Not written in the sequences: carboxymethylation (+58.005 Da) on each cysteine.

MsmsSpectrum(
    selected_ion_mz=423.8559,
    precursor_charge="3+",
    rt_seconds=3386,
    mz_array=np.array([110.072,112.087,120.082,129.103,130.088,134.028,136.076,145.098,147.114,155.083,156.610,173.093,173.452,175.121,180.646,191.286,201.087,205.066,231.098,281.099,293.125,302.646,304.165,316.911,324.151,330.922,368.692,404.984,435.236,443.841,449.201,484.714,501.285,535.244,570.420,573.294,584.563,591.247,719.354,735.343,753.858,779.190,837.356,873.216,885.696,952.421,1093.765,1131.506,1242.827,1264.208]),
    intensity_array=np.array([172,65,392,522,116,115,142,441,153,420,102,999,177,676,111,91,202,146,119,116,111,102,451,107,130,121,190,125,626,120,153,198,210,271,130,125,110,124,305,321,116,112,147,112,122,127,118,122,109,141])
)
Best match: AETACFREER
Assignment confidence: 99%
Formula: C51H80N16O20S
Monoisotopic mass: 1268.5455 Da
Mass error: +0.3 ppm
Share of listed intensity explained: 40%
Bond coverage: 7 of 9
Precursor neutral mass: 1268.546 Da
Explained peaks:
a2 173.093
y1 175.121
y2 304.165
immonium F 120.082
y5-17 719.354
y8^2+ 535.244
b2 201.087
y7^2+ 484.714
y5^2+ 368.692
y6^2+ 449.201
b7 837.356
y9-17^2+ 591.247
immonium R-17 112.087

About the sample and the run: The sample analysed here came from Homo sapiens. Sample details: material: immortalized podocytes, streptavidin pulldown; treatment: BioID bait Cdc42; genotype: nucleotide-free mutant. Proteins were subjected to digestion with trypsin. What were the spectra measured on? Orbitrap Fusion.